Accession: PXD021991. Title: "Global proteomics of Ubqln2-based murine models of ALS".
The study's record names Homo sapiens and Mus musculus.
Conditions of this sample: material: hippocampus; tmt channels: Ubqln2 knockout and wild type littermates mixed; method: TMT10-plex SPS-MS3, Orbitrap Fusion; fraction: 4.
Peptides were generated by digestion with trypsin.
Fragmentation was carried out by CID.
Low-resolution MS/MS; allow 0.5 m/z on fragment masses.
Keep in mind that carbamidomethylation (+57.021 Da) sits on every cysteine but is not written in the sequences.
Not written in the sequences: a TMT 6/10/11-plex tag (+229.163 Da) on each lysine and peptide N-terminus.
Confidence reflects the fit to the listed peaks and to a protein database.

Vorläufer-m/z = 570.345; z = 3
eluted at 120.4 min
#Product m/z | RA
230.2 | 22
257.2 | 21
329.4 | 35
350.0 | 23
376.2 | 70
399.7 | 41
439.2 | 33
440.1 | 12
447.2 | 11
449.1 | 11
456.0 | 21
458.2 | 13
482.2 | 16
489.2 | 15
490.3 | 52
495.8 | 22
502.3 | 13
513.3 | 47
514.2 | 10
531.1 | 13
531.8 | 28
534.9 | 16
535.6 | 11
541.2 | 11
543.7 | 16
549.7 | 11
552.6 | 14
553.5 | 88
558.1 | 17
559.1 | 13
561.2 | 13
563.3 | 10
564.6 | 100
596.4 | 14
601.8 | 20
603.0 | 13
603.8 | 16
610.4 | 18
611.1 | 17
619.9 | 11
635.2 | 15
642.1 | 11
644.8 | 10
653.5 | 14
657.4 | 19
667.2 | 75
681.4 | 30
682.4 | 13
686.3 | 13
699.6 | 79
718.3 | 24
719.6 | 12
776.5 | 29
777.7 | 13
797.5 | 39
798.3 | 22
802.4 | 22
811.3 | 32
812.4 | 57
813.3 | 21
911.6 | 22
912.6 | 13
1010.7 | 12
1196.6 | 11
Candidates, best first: {"QLPIMVVGEHK": "50%", "QLPLMVVGEHK": "50%"}
Leucine and isoleucine cannot be told apart here.
Ions assigned under the best match:
y1 376.2
y2 513.3
y2(2+) 257.2
y4 699.6
y5(2+) 399.7
y6(2+) 449.1
y9(2+) 619.9
b4 681.4
b5 812.4
b6 911.6
b7 1010.7
b9 1196.6
b10(2+) 667.2
p-H2O(3+) 564.6
y2+i 514.2
b4+i 682.4
b5+i 813.3
b6+i 912.6